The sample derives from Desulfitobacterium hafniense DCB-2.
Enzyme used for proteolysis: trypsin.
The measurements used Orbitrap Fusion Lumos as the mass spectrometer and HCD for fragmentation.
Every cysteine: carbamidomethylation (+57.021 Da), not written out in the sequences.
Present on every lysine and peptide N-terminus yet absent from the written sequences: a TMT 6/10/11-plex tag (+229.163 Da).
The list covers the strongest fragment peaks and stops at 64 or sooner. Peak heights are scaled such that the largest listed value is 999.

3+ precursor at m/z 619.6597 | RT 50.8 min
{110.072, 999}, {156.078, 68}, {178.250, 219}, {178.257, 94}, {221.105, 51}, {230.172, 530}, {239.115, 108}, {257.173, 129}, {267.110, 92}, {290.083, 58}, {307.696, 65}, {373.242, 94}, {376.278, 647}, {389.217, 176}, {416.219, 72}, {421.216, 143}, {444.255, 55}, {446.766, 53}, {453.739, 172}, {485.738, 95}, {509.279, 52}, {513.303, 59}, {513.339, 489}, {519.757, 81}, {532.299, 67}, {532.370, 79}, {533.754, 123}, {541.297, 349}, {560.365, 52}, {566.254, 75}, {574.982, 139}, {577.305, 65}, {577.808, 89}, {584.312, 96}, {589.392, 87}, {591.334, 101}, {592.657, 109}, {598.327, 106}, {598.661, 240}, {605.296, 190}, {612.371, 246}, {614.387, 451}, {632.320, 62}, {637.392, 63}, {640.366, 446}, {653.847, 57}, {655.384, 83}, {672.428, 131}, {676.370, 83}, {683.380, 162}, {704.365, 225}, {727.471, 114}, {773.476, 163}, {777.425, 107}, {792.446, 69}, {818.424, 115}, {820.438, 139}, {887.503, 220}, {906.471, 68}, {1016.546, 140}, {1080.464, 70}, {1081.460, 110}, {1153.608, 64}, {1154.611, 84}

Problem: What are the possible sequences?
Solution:
1. M(+15.99)NNVHECLTHK: 99%

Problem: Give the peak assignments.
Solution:
  376.28 y1
  513.34 y2
  257.17 y2²⁺
  614.39 y3
  307.70 y3²⁺
  727.47 y4
  887.50 y5
  444.26 y5²⁺
  1016.55 y6
  1153.61 y7
  577.31 y7²⁺
  605.30 b3
  704.37 b4
  421.22 b5²⁺
  485.74 b6²⁺
  541.30 b3-CH4SO
  640.37 b4-CH4SO
  777.43 b5-CH4SO
  906.47 b6-CH4SO
  676.37 a4
  598.33 precursor-CH4SO³⁺
  221.11 int(TH-H2O)
  239.12 int(TH)
  267.11 int(HE)
  290.08 int(EC)
  110.07 immonium H
  230.17 tag ion
  577.81 y7²⁺ isotope
  1154.61 y7 isotope

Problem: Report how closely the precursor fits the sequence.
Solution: Theoretical m/z 619.6552; mass error +7.2 ppm.

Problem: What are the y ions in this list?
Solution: y1, y2, y3, y4, y5, y6 and y7.

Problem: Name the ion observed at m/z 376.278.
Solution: What appears at m/z 376.278 is y1, namely the last residue (K), charge 1+.